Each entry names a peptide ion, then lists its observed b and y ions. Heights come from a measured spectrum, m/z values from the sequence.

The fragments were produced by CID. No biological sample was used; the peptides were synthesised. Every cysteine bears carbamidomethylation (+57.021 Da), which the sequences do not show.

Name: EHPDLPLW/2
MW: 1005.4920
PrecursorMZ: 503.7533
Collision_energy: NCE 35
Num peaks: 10
205.097 46 y1
267.109 2 b2
318.181 5 y2
345.166 2 b6(2+)
401.708 4 b7(2+)
415.234 33 y3
592.273 36 b5
689.325 4 b6
740.398 3 y6
802.409 100 b7

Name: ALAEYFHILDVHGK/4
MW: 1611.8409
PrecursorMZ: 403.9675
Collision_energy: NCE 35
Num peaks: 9
185.128 7 b2
220.634 5 y4(2+)
453.235 1 y11(3+)
476.914 100 y12(3+)
514.609 5 y13(3+)
533.296 2 y9(2+)
587.301 3 b10(2+)
614.827 19 y10(2+)
679.349 2 y11(2+)

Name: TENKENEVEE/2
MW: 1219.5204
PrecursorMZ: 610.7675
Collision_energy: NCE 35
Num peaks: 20
231.098 11 b2
277.103 17 y2
345.140 2 b3
376.171 7 y3
423.185 4 b7(2+)
472.720 14 b8(2+)
473.235 11 b4
495.722 3 y8(2+)
505.214 12 y4
537.241 100 b9(2+)
560.244 6 y9(2+)
602.278 42 b5
619.257 2 y5
716.321 18 b6
748.300 3 y6
845.364 24 b7
876.395 3 y7
944.432 93 b8
990.437 34 y8
1073.475 34 b9

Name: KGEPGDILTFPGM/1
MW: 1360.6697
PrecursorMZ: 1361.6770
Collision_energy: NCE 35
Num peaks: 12
584.267 11 b6
697.352 7 b7
778.417 1 y7
810.436 14 b8
893.444 5 y8
911.483 14 b9
1047.518 13 y10
1058.552 100 b10
1155.604 3 b11
1176.561 2 y11
1212.626 5 b12
1233.582 5 y12

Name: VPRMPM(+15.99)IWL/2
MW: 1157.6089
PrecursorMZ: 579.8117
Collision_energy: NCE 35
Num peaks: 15
318.181 21 y2
353.230 2 b3
364.683 2 b6(2+)
421.225 9 b7(2+)
431.265 3 y3
484.270 6 b4
514.264 100 b8(2+)
530.278 12 y8(2+)
675.353 5 y5
728.358 12 b6
806.394 3 y6
841.442 52 b7
962.495 2 y7
1027.522 3 b8
1059.548 1 y8

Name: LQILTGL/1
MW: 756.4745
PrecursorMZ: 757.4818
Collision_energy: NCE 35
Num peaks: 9
242.150 20 b2
290.171 5 y3
355.234 62 b3
403.255 23 y4
468.318 62 b4
516.339 46 y5
569.366 100 b5
626.387 75 b6
644.398 9 y6

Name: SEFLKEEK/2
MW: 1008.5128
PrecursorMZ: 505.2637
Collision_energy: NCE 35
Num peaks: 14
147.113 3 y1
217.082 39 b2
276.155 46 y2
364.150 34 b3
397.226 100 y6(2+)
405.198 11 y3
461.748 9 y7(2+)
477.234 14 b4
533.293 33 y4
605.329 10 b5
646.377 39 y5
734.372 74 b6
793.445 86 y6
863.415 17 b7

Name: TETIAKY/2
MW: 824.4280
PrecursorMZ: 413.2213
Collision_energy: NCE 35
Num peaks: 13
182.081 26 y1
231.098 51 b2
298.176 1 y5(2+)
310.176 11 y2
322.684 4 b6(2+)
332.145 8 b3
381.213 25 y3
445.229 5 b4
494.297 14 y4
516.266 10 b5
595.345 100 y5
644.361 25 b6
724.388 1 y6

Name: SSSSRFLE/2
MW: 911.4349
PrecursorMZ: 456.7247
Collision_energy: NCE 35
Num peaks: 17
148.060 34 y1
175.071 24 b2
261.145 22 y2
262.103 4 b3
326.656 1 b6(2+)
349.135 1 b4
369.693 47 y6(2+)
383.198 25 b7(2+)
408.213 8 y3
413.209 7 y7(2+)
505.237 14 b5
564.314 7 y4
651.346 16 y5
652.305 23 b6
738.378 77 y6
765.389 100 b7
825.410 2 y7

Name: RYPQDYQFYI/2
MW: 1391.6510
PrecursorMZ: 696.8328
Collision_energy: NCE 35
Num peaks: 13
295.165 9 y2
320.172 2 b2
442.234 3 y3
545.283 2 b4
549.754 13 b8(2+)
570.292 2 y4
631.285 100 b9(2+)
660.310 2 b5
823.373 4 b6
951.432 9 b7
1073.494 3 y8
1098.500 17 b8
1261.564 2 b9

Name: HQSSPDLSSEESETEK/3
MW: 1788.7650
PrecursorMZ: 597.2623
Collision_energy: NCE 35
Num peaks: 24
276.155 10 y2
377.203 45 y3
383.180 30 b7(2+)
426.185 10 y7(2+)
426.696 80 b8(2+)
440.189 15 b4
470.212 75 b9(2+)
506.246 40 y4
513.217 50 y9(2+)
534.733 45 b10(2+)
569.759 15 y10(2+)
593.278 10 y5
642.771 50 b12(2+)
652.269 25 b6
707.292 55 b13(2+)
722.320 100 y6
757.816 25 b14(2+)
765.353 50 b7
822.337 60 b15(2+)
851.363 50 y7
852.385 55 b8
938.395 40 y8
939.417 20 b9
1025.427 20 y9